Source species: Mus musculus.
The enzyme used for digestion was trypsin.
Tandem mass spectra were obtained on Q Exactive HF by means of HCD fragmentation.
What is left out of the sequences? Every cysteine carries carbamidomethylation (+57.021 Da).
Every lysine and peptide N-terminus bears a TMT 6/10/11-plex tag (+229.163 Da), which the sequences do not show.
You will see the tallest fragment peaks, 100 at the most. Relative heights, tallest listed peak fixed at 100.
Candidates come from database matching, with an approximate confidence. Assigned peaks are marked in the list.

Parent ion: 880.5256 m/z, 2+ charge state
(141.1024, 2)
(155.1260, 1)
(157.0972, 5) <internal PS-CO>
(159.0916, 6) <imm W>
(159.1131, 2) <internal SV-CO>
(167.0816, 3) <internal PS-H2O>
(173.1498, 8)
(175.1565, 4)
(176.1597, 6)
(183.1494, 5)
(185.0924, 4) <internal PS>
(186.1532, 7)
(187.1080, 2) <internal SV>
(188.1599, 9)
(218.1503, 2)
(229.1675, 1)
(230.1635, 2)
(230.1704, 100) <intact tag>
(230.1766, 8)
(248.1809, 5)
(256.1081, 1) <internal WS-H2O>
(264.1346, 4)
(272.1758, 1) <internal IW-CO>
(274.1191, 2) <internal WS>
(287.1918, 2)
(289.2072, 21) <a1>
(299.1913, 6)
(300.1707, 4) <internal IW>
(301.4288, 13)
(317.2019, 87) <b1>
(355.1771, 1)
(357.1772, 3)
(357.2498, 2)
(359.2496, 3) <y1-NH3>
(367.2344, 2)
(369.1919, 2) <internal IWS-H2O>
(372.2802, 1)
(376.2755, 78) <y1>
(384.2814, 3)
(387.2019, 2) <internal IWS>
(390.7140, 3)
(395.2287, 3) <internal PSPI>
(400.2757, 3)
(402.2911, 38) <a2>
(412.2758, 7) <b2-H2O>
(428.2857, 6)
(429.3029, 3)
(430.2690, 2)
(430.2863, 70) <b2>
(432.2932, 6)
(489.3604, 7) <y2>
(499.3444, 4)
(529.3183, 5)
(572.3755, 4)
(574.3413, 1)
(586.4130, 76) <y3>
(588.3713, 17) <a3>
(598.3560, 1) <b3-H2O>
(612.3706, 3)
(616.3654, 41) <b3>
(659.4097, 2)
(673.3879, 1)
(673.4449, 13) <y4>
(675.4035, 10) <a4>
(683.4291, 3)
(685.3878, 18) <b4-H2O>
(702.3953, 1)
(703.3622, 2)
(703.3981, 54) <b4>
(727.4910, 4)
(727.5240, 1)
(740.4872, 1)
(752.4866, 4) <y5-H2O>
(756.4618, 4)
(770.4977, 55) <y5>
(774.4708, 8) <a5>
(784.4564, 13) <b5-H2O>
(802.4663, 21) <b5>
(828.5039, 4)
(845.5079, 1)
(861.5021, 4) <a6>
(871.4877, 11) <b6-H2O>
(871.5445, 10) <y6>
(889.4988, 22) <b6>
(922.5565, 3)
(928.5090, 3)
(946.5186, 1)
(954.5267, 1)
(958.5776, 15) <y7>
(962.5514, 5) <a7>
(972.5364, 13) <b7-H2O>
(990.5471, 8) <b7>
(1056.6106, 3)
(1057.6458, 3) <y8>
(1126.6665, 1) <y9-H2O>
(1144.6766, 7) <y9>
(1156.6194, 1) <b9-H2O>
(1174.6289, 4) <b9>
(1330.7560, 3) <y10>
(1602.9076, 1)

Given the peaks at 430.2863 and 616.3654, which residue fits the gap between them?
The gap is 186.0791, which matches tryptophan (W), residue mass 186.0793.

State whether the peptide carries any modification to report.
Negative.

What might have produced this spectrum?
SIWSVSTPSPIK - near certain

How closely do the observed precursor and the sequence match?
The calculated m/z comes out at 880.5216, for an error of +4.6 ppm.

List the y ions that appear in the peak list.
y1, y2, y3, y4, y5, y6, y7, y8, y9 and y10.